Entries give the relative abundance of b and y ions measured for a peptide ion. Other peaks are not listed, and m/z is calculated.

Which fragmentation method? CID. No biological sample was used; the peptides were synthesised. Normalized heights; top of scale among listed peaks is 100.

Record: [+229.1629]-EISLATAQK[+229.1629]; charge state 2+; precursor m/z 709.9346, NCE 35
359.213 100 b1+
374.232 10 y5++
376.276 31 y1+
430.774 18 y6++
472.297 44 b2+
474.290 5 y7++
504.334 33 y2+
530.832 18 y8++
559.329 51 b3+
575.371 31 y3+
672.413 82 b4+
676.419 74 y4+
743.450 44 b5+
747.456 64 y5+
844.498 31 b6+
860.540 36 y6+
915.535 21 b7+
947.572 67 y7+
1043.593 36 b8+
1060.656 69 y8+

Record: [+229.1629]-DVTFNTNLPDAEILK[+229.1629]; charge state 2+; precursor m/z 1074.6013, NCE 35
345.197 10 b1+
376.276 13 y1+
444.266 9 b2+
489.360 14 y2+
545.313 12 b3+
602.444 15 y3+
692.382 11 b4+
731.486 6 y4+
802.524 56 y5+
806.425 20 b5+
907.472 11 b6+
917.551 4 y6+
1014.603 100 y7+
1021.515 39 b7+
1127.687 17 y8+
1134.599 64 b8+
1231.652 1 b9+
1241.730 15 y9+
1342.778 16 y10+
1346.679 30 b10+
1417.716 4 b11+
1456.821 15 y11+
1546.759 9 b12+
1603.889 10 y12+
1659.843 7 b13+
1704.937 10 y13+
1772.927 9 b14+
1804.005 5 y14+

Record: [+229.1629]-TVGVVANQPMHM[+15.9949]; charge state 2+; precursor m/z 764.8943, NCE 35
303.112 14 y2+
331.218 5 b1+
422.676 1 y7++
430.286 6 b2+
434.153 3 y3+
487.308 7 b3+
521.744 2 y9++
531.205 39 y4+
586.376 22 b4+
599.789 1 y11++
659.264 6 y5+
682.371 100 b11++
685.445 25 b5+
773.307 3 y6+
844.344 11 y7+
870.525 18 b7+
943.412 7 y8+
998.583 91 b8+
1042.481 1 y9+
1095.636 1 b9+
1099.502 8 y10+
1198.571 5 y11+
1226.677 32 b10+
1363.735 8 b11+